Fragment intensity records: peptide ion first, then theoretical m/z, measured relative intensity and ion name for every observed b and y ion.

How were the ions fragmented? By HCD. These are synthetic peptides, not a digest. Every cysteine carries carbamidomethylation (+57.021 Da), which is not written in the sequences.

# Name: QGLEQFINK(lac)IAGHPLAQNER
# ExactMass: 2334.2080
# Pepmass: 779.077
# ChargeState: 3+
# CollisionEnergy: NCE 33
m/z	intensità	assegnazione
175.119	0.208	y1
186.087	0.125	b2
299.171	0.158	b3
414.222	0.073	y7^2
418.204	0.046	y3
428.214	0.063	b4
482.752	0.043	y8^2
546.781	0.099	y10^2
603.323	0.123	y11^2
617.300	0.132	y5
703.381	0.093	y12^2
730.384	0.090	y6
760.402	0.351	y13^2
816.944	0.194	y14^2
827.437	1.000	y7
890.479	0.221	y15^2
954.508	0.072	y16^2
964.496	0.123	y8
1021.517	0.339	y9
1092.554	0.456	y10
1205.639	0.202	y11
1519.798	0.063	y13
$$$$

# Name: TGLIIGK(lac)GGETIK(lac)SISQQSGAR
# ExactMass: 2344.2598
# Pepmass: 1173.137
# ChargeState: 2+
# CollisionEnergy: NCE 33
m/z	intensità	assegnazione
159.076	0.069	b2
175.119	1.000	y1
272.160	0.643	b3
303.178	0.254	y3
385.245	0.336	b4
390.210	0.085	y4
498.329	0.509	b5
518.268	0.125	y5
733.359	0.329	y7
933.475	0.292	y9
998.552	0.087	b10
1133.591	0.304	y10
1347.723	0.100	y12
1476.765	0.096	y13
1533.787	0.210	y14
1590.808	0.344	y15
1847.946	0.161	y17
$$$$

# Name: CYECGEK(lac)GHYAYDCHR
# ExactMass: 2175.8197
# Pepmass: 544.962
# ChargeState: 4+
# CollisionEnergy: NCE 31
m/z	intensità	assegnazione
156.593	0.035	y2^2
175.119	1.000	y1
312.178	0.303	y2
393.498	0.016	y9^3
500.181	0.009	b7^2
522.225	0.062	y12^3
569.213	0.016	b13^3
589.743	0.149	y9^2
782.833	0.240	y12^2
821.336	0.010	y6
927.370	0.025	y14^2
1178.480	0.037	y9
$$$$

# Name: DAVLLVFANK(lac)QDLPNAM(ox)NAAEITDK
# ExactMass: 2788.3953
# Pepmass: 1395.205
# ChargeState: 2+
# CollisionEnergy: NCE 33
m/z	intensità	assegnazione
147.113	0.119	y1
187.071	0.193	b2
262.140	0.123	y2
286.140	0.995	b3
363.187	0.424	y3
399.224	1.000	b4
476.271	0.240	y4
512.308	0.840	b5
605.314	0.174	y5
611.376	0.351	b6
676.351	0.206	y6
747.388	0.121	y7
758.445	0.073	b7
829.482	0.063	b8
861.431	0.209	y8
1008.467	0.069	y9
1079.504	0.058	y10
1143.641	0.170	b10
1193.547	0.035	y11
1290.599	0.593	y12
1403.683	0.167	y13
1518.710	0.092	y14
1646.769	0.062	y15
$$$$

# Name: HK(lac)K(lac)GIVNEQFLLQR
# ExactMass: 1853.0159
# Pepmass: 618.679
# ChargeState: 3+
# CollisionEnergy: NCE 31
m/z	intensità	assegnazione
175.119	0.636	y1
265.176	0.084	y4^2
269.653	0.086	b3^2
298.164	0.262	b4^2
303.178	0.433	y2
338.182	0.458	b2
338.711	0.035	y5^2
354.706	0.149	b5^2
404.240	0.151	b6^2
416.262	0.661	y3
461.261	0.034	b7^2
524.283	0.021	y8^2
525.783	0.308	b8^2
529.346	0.600	y4
538.298	0.193	b3
595.320	0.503	b4
663.346	0.079	b10^2
676.414	0.895	y5
708.404	1.000	b5
804.473	0.425	y6
807.472	0.464	b6
921.515	0.286	b7
1047.558	0.335	y8
1050.558	0.167	b8
1146.627	0.027	y9
1178.616	0.064	b9
$$$$

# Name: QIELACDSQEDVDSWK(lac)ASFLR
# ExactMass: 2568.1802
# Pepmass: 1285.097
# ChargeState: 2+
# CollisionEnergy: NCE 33
m/z	intensità	assegnazione
175.119	0.694	y1
288.203	0.197	y2
435.271	0.281	y3
522.303	0.826	y4
593.341	1.000	y5
793.457	0.829	y6
979.536	0.204	y7
1066.568	0.665	y8
1181.595	0.644	y9
1280.663	0.265	y10
1395.690	0.393	y11
1524.733	0.258	y12
$$$$

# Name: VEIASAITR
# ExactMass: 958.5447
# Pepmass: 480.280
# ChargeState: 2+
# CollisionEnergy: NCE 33
m/z	intensità	assegnazione
175.119	0.500	y1
229.118	0.796	b2
276.167	0.059	y2
342.202	0.075	b3
389.251	0.070	y3
413.239	0.034	b4
460.288	0.113	y4
547.320	0.548	y5
618.357	0.899	y6
731.441	1.000	y7
860.484	0.227	y8
$$$$

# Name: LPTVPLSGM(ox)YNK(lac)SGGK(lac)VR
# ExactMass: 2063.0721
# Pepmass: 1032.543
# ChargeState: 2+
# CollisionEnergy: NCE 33
m/z	intensità	assegnazione
175.119	0.275	y1
211.144	0.532	b2
274.187	0.052	y2
312.192	1.000	b3
411.260	0.358	b4
508.313	0.034	b5
531.325	0.061	y4
588.346	0.223	y5
621.397	0.036	b6
675.378	0.338	y6
722.348	0.060	y12^2
827.417	0.528	y14^2
875.495	0.185	y7
876.951	0.051	y15^2
976.001	0.039	y17^2
989.537	0.289	y8
1152.601	0.239	y9
1299.636	0.048	y10
1356.658	0.187	y11
1443.690	0.296	y12
1556.774	0.072	y13
1653.827	0.851	y14
$$$$

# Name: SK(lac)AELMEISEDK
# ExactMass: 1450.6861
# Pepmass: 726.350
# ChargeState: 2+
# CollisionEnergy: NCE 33
m/z	intensità	assegnazione
147.113	0.100	y1
262.140	0.203	y2
288.155	0.886	b2
359.193	0.538	b3
391.182	0.069	y3
478.214	0.667	y4
488.235	0.135	b4
591.298	0.273	y5
601.319	0.034	b5
720.341	0.212	y6
732.360	0.014	b6
851.382	0.395	y7
964.466	0.367	y8
1093.508	0.377	y9
1164.545	1.000	y10
$$$$

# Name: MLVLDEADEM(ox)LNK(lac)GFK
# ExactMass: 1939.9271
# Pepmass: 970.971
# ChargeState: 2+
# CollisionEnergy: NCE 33
m/z	intensità	assegnazione
147.113	0.181	y1
245.132	1.000	b2
294.181	0.055	y2
344.200	0.428	b3
351.203	0.159	y3
457.284	0.044	b4
551.319	0.146	y4
572.311	0.042	b5
665.362	0.167	y5
778.446	0.127	y6
925.481	0.058	y7
1054.524	0.094	y8
1169.551	0.211	y9
1240.588	0.199	y10
1369.630	0.094	y11
1484.657	0.263	y12
1597.741	0.143	y13
$$$$

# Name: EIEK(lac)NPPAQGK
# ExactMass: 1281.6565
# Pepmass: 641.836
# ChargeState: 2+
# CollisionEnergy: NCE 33
m/z	intensità	assegnazione
147.113	0.298	y1
204.134	0.176	y2
243.134	0.116	b2
332.193	0.065	y3
403.230	0.046	y4
500.283	0.182	y5
520.772	0.150	y9^2
597.336	1.000	y6
711.378	0.174	y7
911.495	0.033	y8
1040.537	0.170	y9
$$$$

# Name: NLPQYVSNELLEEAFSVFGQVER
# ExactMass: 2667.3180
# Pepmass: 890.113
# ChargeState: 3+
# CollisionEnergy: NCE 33
m/z	intensità	assegnazione
175.119	0.294	y1
228.134	0.125	b2
304.162	0.141	y2
325.187	0.226	b3
531.289	0.096	y4
588.310	0.741	y5
616.309	0.081	b5
715.377	0.235	b6
735.378	1.000	y6
834.447	0.399	y7
921.479	0.644	y8
1045.495	0.198	b9
1068.547	0.677	y9
1139.584	0.213	y10
1158.579	0.161	b10
1268.627	0.149	y11
1397.670	0.188	y12
1510.754	0.099	y13
$$$$

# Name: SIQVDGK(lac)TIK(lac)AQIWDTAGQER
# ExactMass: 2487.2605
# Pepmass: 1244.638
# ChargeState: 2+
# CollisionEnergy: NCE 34
m/z	intensità	assegnazione
175.119	0.253	y1
201.123	0.259	b2
304.162	0.072	y2
329.182	0.561	b3
428.250	0.145	b4
432.220	0.047	y3
489.242	0.204	y4
543.277	0.060	b5
560.279	0.255	y5
600.299	0.060	b6
661.326	1.000	y6
776.353	0.391	y7
800.415	0.071	b7
901.463	0.050	b8
962.433	0.686	y8
1075.517	0.467	y9
1203.575	0.407	y10
1274.612	0.945	y11
1474.729	0.991	y12
1587.812	0.379	y13
1688.860	0.542	y14
1945.998	0.114	y16
$$$$